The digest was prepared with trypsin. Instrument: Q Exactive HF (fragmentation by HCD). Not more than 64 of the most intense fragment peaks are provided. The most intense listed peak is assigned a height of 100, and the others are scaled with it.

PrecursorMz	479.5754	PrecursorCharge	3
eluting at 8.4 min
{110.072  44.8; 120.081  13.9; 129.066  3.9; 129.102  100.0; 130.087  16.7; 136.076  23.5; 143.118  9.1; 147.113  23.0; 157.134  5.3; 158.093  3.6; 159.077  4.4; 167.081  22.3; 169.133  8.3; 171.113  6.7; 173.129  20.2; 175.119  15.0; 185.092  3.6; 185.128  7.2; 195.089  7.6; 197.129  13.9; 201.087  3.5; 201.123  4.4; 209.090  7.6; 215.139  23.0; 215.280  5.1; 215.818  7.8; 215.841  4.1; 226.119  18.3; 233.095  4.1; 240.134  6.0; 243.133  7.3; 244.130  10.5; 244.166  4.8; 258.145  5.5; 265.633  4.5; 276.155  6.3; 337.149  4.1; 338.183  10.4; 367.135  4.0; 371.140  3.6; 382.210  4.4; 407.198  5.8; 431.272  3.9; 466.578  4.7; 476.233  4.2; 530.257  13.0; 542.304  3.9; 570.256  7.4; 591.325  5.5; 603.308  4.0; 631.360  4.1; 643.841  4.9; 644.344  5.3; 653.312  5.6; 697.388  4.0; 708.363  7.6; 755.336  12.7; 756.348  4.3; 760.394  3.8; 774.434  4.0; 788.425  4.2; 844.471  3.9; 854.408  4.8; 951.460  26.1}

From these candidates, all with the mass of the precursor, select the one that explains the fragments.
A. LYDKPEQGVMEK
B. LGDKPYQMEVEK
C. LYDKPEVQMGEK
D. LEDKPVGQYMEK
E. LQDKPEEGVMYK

Candidate D, LEDKPVGQYMEK.

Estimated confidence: very high
Explained peaks: 147.113: y1 | 276.155: y2 | 407.198: y3 | 570.256: y4 | 755.336: y6 | 854.408: y7 | 951.460: y8 | 476.233: y8(2+) | 243.133: b2 | 129.102: y1-18 | 130.087: y1-17 | 258.145: y2-18 | 653.312: y11-18(2+) | 215.139: a2 | 382.210: int(PVGQ) | 136.076: imm Y